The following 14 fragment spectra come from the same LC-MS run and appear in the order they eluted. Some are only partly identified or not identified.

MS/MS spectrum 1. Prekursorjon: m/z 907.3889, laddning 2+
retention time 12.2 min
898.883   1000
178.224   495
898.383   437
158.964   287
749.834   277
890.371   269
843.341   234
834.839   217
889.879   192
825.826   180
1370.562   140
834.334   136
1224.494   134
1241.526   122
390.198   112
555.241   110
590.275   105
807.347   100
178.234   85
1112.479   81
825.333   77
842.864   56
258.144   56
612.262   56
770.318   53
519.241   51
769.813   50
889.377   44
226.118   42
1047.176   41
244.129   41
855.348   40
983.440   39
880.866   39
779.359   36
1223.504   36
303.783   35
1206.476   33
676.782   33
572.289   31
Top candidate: EADKEEEKQDAENEK and a sodium ion in place of a proton (+21.982 Da), position not fixed by the fragments 90%
From protein: Nuclear receptor corepressor 2 (Ncor2, Q9WU42)
Observed mass: 1812.763 Da
Assigned peaks: DK internal 244.129, y2-H2O 258.144, y3 390.198, y4 519.241, b5-H2O 555.241, y5 590.275, y10-H2O++ 612.262, y11-H2O++ 676.782, y12++ 749.834, b13++ 769.813, b13++ iso1 770.318, y13++ 807.347, b14-H2O++ 825.333, b14-NH3++ 825.826, b14++ 834.334, b14++ iso1 834.839, y14++ 842.864, y7 855.348, parent-H2O++ 898.383, parent-NH3++ 898.883, y8 983.440, y9 1112.479, b10-H2O 1206.476, y10-H2O 1223.504, b10 1224.494, y10 1241.526, y11 1370.562

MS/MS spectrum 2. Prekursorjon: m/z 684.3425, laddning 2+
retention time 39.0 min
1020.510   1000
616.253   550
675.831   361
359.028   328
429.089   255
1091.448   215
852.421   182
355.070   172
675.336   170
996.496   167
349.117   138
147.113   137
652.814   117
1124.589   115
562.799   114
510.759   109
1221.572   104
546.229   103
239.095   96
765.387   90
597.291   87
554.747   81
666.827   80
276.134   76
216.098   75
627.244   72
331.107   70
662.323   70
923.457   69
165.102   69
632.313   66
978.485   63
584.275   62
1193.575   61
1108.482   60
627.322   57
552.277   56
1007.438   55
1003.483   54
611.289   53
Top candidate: NEKEQELNTLK and a sodium ion in place of a proton (+21.982 Da), position not fixed by the fragments 90%
From protein: DNA topoisomerase 2-alpha (Top2a, Q01320)
Observed mass: 1366.670 Da
Assigned peaks: y1 147.113, a2 216.098, b9-NH3++ 546.229, b9++ 554.747, y9++ 562.799, b10++ 611.289, y10++ 627.322, parent-H2O++ 675.336, parent-NH3++ 675.831, y8-H2O 978.485, y8 996.496, b8 1007.438, b9 1108.482, y9 1124.589, a10 1193.575, b10 1221.572

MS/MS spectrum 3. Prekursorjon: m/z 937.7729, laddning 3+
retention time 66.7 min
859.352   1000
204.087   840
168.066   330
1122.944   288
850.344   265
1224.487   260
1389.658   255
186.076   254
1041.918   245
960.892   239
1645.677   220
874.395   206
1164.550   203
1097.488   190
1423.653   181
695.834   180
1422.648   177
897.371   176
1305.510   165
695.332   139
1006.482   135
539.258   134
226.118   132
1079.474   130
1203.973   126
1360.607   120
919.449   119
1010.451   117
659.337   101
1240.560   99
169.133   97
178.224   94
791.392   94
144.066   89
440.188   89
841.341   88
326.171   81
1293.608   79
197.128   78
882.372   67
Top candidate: TSNHVGN(deam)GEISPVEPQGTSGATQQDTAK 85%; something unlisted 15%
Molecular formula: C114H183N35O48
Monoisotopic mass: 2810.2955 Da
From protein: AT-rich interactive domain-containing protein 2 (Arid2, E9Q7E2)
Observed mass: 2810.297 Da
Order not fixed by the main ion series: T1-H4, G6-E9, P12-V13, P15-Q16, G17-T18, G20-A21, T22-K28
Assigned peaks: PVE internal 326.171, b4 440.188, b5 539.258, y14++ 695.332, y14++ iso1 695.834, y7 791.392, b9 897.371, y9 919.449, y10 1006.482, b10 1010.451, b11-H2O 1079.474, b11 1097.488, y12 1164.550, b13 1293.608, y14 1389.658, b14 1422.648, b14 iso1 1423.653

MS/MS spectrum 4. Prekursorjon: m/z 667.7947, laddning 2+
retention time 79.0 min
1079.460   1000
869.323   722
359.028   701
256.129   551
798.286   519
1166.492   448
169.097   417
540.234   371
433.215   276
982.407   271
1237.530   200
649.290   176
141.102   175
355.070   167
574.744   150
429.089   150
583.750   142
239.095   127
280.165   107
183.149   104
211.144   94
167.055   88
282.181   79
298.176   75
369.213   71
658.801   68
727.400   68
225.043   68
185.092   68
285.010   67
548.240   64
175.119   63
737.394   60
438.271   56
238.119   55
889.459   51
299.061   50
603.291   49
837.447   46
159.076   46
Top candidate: PASPLAC(mmts)TDGNSR 99%
Molecular formula: C52H87N17O20S2
Monoisotopic mass: 1333.5755 Da
From protein: Inactive tyrosine-protein kinase PRAG1 (Prag1, Q571I4)
Observed mass: 1333.575 Da
Order not fixed by the main ion series: G10-S12
Assigned peaks: a2 141.102, AS internal 159.076, b2 169.097, y1 175.119, PL-CO internal 183.149, SP internal 185.092, PL internal 211.144, b3-H2O 238.119, b3 256.129, SPL-H2O internal 280.165, PLA internal 282.181, SPL internal 298.176, ASPL internal 369.213, y4 433.215, y10++ 540.234, y5 548.240, y11-H2O++ 574.744, y11++ 583.750, y6 649.290, y7 798.286, y8 869.323, y9 982.407, y10 1079.460, y11 1166.492, y12 1237.530

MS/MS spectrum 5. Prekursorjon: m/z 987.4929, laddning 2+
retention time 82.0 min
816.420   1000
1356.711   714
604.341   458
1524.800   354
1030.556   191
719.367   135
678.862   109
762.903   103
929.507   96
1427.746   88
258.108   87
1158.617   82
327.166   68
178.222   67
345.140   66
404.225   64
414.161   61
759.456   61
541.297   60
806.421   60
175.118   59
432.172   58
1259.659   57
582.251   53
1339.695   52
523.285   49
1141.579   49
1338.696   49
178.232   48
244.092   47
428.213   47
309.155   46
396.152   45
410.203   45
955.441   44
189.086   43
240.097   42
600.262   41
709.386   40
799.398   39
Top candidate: STSSSPAPTQTLPN(deam)SITQR 98%
Molecular formula: C81H136N24O33
Monoisotopic mass: 1972.9702 Da
From protein: Treacle protein (Tcof1, O08784)
Observed mass: 1972.971 Da
Order not fixed by the main ion series: S1-T2, S15-I16, T17-Q18
Assigned peaks: y1 175.118, b2 189.086, b3-H2O 258.108, PTQ-H2O internal 309.155, PTQ internal 327.166, b4-H2O 345.140, y3 404.225, PTQT internal 428.213, b5-H2O 432.172, PTQTL internal 541.297, b7-H2O 600.262, y5 604.341, y12++ 678.862, y6 719.367, y14++ 762.903, y7-NH3 799.398, y15++ 806.421, y7 816.420, y8 929.507, y9 1030.556, y10-NH3 1141.579, y10 1158.617, y11 1259.659, y12-H2O 1338.696, y12-NH3 1339.695, y12 1356.711, y13 1427.746, y14 1524.800

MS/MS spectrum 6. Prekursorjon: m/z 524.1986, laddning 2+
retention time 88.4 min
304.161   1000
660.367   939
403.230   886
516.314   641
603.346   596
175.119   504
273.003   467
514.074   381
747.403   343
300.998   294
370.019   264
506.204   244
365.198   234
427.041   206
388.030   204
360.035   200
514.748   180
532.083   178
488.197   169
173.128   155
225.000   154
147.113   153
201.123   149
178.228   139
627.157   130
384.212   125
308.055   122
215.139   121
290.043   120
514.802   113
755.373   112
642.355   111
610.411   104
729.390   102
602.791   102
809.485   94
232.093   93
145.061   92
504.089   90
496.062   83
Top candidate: C(triox)C(mmts)SGSLVER 90%
Molecular formula: C37H66N12O17S3
Monoisotopic mass: 1046.3831 Da
From protein: Albumin (Alb, P07724)
Observed mass: 1046.383 Da
Order not fixed by the main ion series: C1-C2
Assigned peaks: SG internal 145.061, SL-CO internal 173.128, y1 175.119, SL internal 201.123, SGS internal 232.093, a2 273.003, b2 300.998, y2 304.161, a3 360.035, y7-H2O++ 365.198, b3-H2O 370.019, b3 388.030, y3 403.230, b4-H2O 427.041, a5 504.089, b5-H2O 514.074, y4 516.314, b5 532.083, y5 603.346, b6-H2O 627.157, y6-H2O 642.355, y6 660.367, y7-H2O 729.390, y7 747.403

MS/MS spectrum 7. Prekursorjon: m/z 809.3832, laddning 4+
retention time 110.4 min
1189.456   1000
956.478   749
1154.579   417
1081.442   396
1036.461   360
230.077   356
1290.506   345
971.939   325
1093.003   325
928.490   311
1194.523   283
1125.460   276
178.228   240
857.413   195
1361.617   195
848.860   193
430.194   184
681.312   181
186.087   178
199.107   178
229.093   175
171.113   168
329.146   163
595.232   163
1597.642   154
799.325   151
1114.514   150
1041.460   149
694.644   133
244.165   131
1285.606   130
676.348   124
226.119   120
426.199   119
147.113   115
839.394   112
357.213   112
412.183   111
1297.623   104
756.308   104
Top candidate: TEQSRPTGVPTPTSVVSC(mmts)PSYEEVM(ox)HTPR 55%; something unlisted 45%
Observed mass: 3233.504 Da
Assigned peaks: y11++ 681.312, y13++ 799.325, b8-H2O 839.394, y14++ 848.860, b8 857.413, a9 928.490, b9 956.478, b11 1154.579, y11-CH4SO 1297.623, y11 1361.617, y13 1597.642

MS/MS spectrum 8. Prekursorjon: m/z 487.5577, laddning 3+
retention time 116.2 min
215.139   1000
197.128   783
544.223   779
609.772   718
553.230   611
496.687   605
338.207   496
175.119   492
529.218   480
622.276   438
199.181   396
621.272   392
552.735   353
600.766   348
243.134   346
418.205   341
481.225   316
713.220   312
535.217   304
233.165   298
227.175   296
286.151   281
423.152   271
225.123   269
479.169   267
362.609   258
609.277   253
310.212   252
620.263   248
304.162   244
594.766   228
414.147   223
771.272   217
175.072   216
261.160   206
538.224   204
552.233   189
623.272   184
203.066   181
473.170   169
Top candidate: ELILFSNSDNER with an aluminium ion in place of three protons (+23.958 Da); the site is not settled 90%
Observed mass: 1459.651 Da
Assigned peaks: y1 175.119, LI-CO internal 199.181, a2 215.139, b2-H2O 225.123, LI internal 227.175, LF-CO internal 233.165, b2 243.134, LF internal 261.160, y2-H2O 286.151, y2 304.162, b3-H2O 338.207, y7-H2O++ 414.147, y3 418.205, y7++ 423.152, y8++ 496.687, y9-H2O++ 544.223, y9++ 553.230, y10-H2O++ 600.766, y10++ 609.772

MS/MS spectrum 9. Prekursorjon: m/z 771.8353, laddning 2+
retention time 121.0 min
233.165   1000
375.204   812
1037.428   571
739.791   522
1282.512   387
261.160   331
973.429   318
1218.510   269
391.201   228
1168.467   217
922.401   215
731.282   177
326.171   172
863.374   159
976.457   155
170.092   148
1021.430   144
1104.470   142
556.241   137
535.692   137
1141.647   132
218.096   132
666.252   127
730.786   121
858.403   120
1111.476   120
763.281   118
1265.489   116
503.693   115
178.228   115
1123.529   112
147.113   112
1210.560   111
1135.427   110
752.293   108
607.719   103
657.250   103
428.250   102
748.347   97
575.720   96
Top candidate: FINMN(deam)GLMDDPM(ox)K 60%; FINMN(deam)GLM(ox)DDPMK 5%; something unlisted 35%
The peaks do not settle the modification site.
Observed mass: 1541.656 Da
Assigned peaks for the first candidate: y1 147.113, a2 233.165, b2 261.160, b3 375.204, y3 391.201, y6 752.293, y8-CH4SO 858.403, y9-CH4SO 973.429, y10-CH4SO 1104.470, y10 1168.467, y11-CH4SO 1218.510, y11-NH3 1265.489, y11 1282.512

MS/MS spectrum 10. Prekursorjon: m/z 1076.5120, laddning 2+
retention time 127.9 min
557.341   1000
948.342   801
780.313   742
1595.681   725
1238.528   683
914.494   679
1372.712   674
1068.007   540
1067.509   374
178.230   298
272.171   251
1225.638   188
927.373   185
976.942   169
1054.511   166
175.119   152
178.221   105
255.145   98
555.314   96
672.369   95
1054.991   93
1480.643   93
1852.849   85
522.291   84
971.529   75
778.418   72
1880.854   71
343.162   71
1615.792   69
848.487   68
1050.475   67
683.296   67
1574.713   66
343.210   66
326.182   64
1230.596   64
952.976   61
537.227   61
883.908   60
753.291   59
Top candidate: AKGEEQDFPVDLEDTIAPR with a sodium ion in place of a proton (+21.982 Da); the site is not settled 90%
From protein: DNA topoisomerase 2-alpha (Top2a, Q01320)
Observed mass: 2151.009 Da
Assigned peaks: y1 175.119, y2-NH3 255.145, y2 272.171, y3-NH3 326.182, y3 343.210, b5 537.227, y5 557.341, y6 672.369, b7 780.313, y8 914.494, b8 927.373, y17++ 976.942, parent-H2O++ 1067.509, parent-NH3++ 1068.007, y11 1225.638, b11 1238.528, y12 1372.712, b13 1480.643, b14 1595.681, y14 1615.792, a17 1852.849, b17 1880.854

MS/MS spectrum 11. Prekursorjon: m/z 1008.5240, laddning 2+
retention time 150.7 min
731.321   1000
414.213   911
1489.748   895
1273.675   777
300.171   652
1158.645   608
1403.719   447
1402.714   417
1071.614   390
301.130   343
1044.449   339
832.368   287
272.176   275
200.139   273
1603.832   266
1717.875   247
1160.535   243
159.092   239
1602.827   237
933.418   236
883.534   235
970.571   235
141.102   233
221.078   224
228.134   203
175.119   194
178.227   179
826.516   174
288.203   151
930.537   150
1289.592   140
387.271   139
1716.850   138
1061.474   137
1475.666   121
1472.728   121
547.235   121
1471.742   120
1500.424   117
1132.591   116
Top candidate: IWNLSEN(deam)STSGPTQLVLR 99%
Molecular formula: C88H142N24O30
Monoisotopic mass: 2015.0324 Da
From protein: F-box-like/WD repeat-containing protein TBL1XR1 (Tbl1xr1, Q8BHJ5)
Observed mass: 2015.033 Da
Order not fixed by the main ion series: I1-W2, P12-L15
Assigned peaks: imm W 159.092, y1 175.119, NL-CO internal 200.139, NL internal 228.134, a2 272.176, y2 288.203, b2 300.171, WN internal 301.130, y3 387.271, b3 414.213, y7 826.516, y8 883.534, y9 970.571, y10 1071.614, y11 1158.645, y12 1273.675, y13 1402.714, y13 iso1 1403.719, y14-H2O 1471.742, y14-NH3 1472.728, y14 1489.748, y15 1602.827, y15 iso1 1603.832

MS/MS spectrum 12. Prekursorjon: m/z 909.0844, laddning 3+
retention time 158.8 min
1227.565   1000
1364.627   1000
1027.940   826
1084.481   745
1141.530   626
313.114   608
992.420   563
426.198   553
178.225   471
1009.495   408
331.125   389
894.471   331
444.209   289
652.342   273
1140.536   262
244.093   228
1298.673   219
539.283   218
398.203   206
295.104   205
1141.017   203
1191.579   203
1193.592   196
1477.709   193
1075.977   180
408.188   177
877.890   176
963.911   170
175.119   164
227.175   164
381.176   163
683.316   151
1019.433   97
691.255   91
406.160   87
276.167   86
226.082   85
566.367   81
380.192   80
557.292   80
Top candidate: ENSLILAGGDC(mmts)QLHSMDLETGAFTR selected as M+1 99%
Molecular formula: C113H182N32O40S3
Monoisotopic mass: 2723.2353 Da
From protein: THO complex subunit 6 homolog (Thoc6, Q5U4D9)
Observed mass: 2724.231 Da (M+1 peak)
Order not fixed by the main ion series: E1-N2, G9-D10, C11-Q12, L18-E19, T20-F23
Assigned peaks: y1 175.119, b2-H2O 226.082, LI internal 227.175, b2 244.093, y2 276.167, b3-H2O 313.114, b3 331.125, b4-H2O 426.198, b4 444.209, b5-H2O 539.283, b5 557.292, y6 652.342, y15++ 877.890, y8 894.471, y17++ 963.911, y18++ 992.420, y9 1009.495, y19-NH3++ 1019.433, y19++ 1027.940, y20-NH3++ 1075.977, y20++ 1084.481, y10 1140.536, y21++ 1141.017, y11 1227.565, y12 1364.627, y13 1477.709

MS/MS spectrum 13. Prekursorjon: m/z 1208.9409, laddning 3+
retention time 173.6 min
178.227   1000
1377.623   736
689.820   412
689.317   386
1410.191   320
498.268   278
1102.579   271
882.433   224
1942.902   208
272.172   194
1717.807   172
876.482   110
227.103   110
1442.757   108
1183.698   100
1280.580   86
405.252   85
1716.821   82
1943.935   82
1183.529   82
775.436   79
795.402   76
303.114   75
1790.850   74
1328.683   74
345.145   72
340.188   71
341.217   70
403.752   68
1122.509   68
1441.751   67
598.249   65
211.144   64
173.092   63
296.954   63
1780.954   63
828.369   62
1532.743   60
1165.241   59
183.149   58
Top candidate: IYESVLTPPPLGALETPEPELPPADDSPAEPEPR selected as M+1 90%
Molecular formula: C163H251N37O56
Monoisotopic mass: 3622.7930 Da
From protein: Histone-lysine N-methyltransferase 2B (Kmt2b, O08550)
Observed mass: 3623.801 Da (M+1 peak)
Order not fixed by the main ion series: I1-T16, P17-E18, P19-L21, A24-D26, P28-E30, P31-E32, P33-R34
Assigned peaks: y2 272.172, PEL internal 340.188, PPPL internal 405.252, y4 498.268, y13++ 689.317, y13++ iso1 689.820, y7 795.402, y8 882.433, y11 1183.529, y12 1280.580, y13 1377.623, y16 1716.821, y18 1942.902

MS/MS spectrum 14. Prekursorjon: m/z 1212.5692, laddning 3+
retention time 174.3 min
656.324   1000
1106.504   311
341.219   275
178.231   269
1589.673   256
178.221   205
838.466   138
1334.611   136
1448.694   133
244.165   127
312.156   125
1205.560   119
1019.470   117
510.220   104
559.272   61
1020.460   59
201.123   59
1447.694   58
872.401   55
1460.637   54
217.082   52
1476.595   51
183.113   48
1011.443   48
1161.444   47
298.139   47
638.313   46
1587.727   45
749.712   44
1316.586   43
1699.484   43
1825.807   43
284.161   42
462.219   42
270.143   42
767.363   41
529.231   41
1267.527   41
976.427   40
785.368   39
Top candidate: ISEVSSDSFADHGQEPSLSTLLEVSFSEPPAEDK selected as M+1 90%
Molecular formula: C157H240N38O61
Monoisotopic mass: 3633.6846 Da
From protein: Ankyrin repeat domain-containing protein 11 (Ankrd11, E9Q4F7)
Observed mass: 3634.686 Da (M+1 peak)
Order not fixed by the main ion series: I1-S2, E3-Q14, P16-L21, A31-K34
Assigned peaks: b2-H2O 183.113, b2 201.123, SE internal 217.082, PAE internal 298.139, b3-H2O 312.156, y4 462.219, PPAED internal 510.220, y5 559.272, y6-H2O 638.313, y6 656.324, y7-H2O 767.363, y7 785.368, y8 872.401, y9 1019.470, y10 1106.504, y11 1205.560, y12 1334.611, y13 1447.694, y13 iso1 1448.694, b14 1460.637, b15 1589.673

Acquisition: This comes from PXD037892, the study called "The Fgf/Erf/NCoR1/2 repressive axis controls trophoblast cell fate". The sample was taken from Mus musculus. The study asks how Fgf/Erk signalling inhibition in mouse trophoblast stem cells turns the repressor Erf into a partner of the NCoR1/2 co-repressor complex to drive differentiation. Flag-tagged Erf or Tbl1x was pulled down from nuclear extracts of PD0325901-treated cells and interactors were identified by mass spectrometry. These two runs are Tbl1x-3xFlag pull-downs after PD treatment. Sample conditions: strain: TSGFP trophoblast stem cell line; material: trophoblast stem cells; genotype: Tbl1x-3xFlag overexpression; treatment: PD0325901; dose: 3 µM; extract: anti-FLAG co-immunoprecipitation of nuclear extract, on-bead digest; method: Orbitrap Fusion Lumos. Cleaved with trypsin. Acquired with HCD fragmentation.